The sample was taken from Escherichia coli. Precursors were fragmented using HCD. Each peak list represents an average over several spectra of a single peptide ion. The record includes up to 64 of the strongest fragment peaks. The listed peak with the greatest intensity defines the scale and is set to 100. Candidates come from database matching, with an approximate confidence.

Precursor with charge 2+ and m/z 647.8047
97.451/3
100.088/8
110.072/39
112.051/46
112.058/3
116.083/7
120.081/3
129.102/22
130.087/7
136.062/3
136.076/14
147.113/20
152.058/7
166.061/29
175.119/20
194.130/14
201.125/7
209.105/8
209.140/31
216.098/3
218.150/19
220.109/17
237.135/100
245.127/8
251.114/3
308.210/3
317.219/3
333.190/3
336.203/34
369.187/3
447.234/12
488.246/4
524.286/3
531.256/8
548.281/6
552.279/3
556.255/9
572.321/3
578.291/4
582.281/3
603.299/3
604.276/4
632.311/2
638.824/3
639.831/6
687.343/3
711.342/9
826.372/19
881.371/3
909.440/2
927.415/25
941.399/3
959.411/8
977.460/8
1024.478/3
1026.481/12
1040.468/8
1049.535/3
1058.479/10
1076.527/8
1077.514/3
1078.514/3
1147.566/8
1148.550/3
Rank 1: VHV(diox)TDYTNASR (confidence 0.99)
Chemical formula: C53H83N17O21 | Bond coverage: 8 of 10 | Protein: Glycerol kinase (glpK, P0A6F3) | Species: Escherichia coli
Labelled peaks:
97.451/3 (?)
100.088/8 (?)
110.072/39 (imm H)
112.051/46 (?)
112.058/3 (?)
116.083/7 (?)
120.081/3 (?)
129.102/22 (?)
130.087/7 (?)
136.062/3 (?)
136.076/14 (imm Y)
147.113/20 (?)
152.058/7 (?)
166.061/29 (?)
175.119/20 (y1)
194.130/14 (?)
201.125/7 (?)
209.105/8 (?)
209.140/31 (a2)
216.098/3 (internal TN)
218.150/19 (?)
220.109/17 (?)
237.135/100 (b2)
245.127/8 (y2-NH3)
251.114/3 (?)
308.210/3 (?)
317.219/3 (?)
333.190/3 (y3)
336.203/34 (?)
369.187/3 (?)
447.234/12 (y4)
488.246/4 (?)
524.286/3 (?)
531.256/8 (y5-NH3)
548.281/6 (y5)
552.279/3 (?)
556.255/9 (?)
572.321/3 (?)
578.291/4 (?)
582.281/3 (?)
603.299/3 (?)
604.276/4 (?)
632.311/2 (?)
638.824/3 (?)
639.831/6 (?)
687.343/3 (?)
711.342/9 (y6)
826.372/19 (y7)
881.371/3 (?)
909.440/2 (?)
927.415/25 (y8)
941.399/3 (?)
959.411/8 (?)
977.460/8 (?)
1024.478/3 (?)
1026.481/12 (?)
1040.468/8 (y9-H2O)
1049.535/3 (?)
1058.479/10 (y9)
1076.527/8 (?)
1077.514/3 (?)
1078.514/3 (?)
1147.566/8 (?)
1148.550/3 (?)